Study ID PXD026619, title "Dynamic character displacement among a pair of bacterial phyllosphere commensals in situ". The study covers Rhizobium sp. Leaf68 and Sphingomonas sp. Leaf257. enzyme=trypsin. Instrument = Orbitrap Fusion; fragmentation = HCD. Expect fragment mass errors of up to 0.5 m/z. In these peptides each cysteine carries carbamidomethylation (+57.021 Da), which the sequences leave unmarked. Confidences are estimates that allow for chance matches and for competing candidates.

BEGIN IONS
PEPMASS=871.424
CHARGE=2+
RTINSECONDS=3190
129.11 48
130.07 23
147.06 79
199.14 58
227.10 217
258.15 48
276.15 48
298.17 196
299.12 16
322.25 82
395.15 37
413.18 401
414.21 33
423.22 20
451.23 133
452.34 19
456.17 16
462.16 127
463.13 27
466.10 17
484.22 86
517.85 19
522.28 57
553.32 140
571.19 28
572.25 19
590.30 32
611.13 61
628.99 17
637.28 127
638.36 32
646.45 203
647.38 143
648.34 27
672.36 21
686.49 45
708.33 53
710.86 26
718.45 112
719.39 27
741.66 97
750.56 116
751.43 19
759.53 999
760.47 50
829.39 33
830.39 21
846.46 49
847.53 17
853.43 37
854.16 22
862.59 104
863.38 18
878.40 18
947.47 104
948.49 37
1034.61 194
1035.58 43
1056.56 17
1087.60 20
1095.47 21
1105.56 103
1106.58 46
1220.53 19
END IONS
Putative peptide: (-17.03)-QLPEADASTQAGKWEK
How sure: very high
Modified residues: cyclisation to pyroglutamate on the N-terminus
Formula: C76H116N20O27
Neutral mass: 1740.833 Da
Residues the ladder does not order: Q1-L2
Identified fragments: 147.06 y1 +K; 276.15 y2 +E; 462.16 y3 +W; 590.30 y4 +K; 647.38 y5 +G; 718.45 y6 +A; 846.46 y7 +Q; 947.47 y8 +T; 1034.61 y9 +S; 1105.56 y10 +A; 553.32 y10²⁺; 646.45 y12²⁺ +AD; 710.86 y13²⁺ +E; 759.53 y14²⁺ +P; 322.25 b3 +(-17.03)-QLP; 451.23 b4 +E; 522.28 b5 +A; 637.28 b6 +D; 708.33 b7 +A; 1095.47 b11; 129.11 y1-H2O; 258.15 y2-H2O; 829.39 y7-NH3; 1087.60 y10-H2O; 750.56 y14-H2O²⁺; 878.40 b9-H2O; 862.59 precursor-H2O²⁺; 452.34 b4+i; 463.13 y3+i; 638.36 b6+i; 648.34 y5+i; 719.39 y6+i; 830.39 y7-NH3+i; 847.53 y7+i; 948.49 y8+i; 1035.58 y9+i; 1106.58 y10+i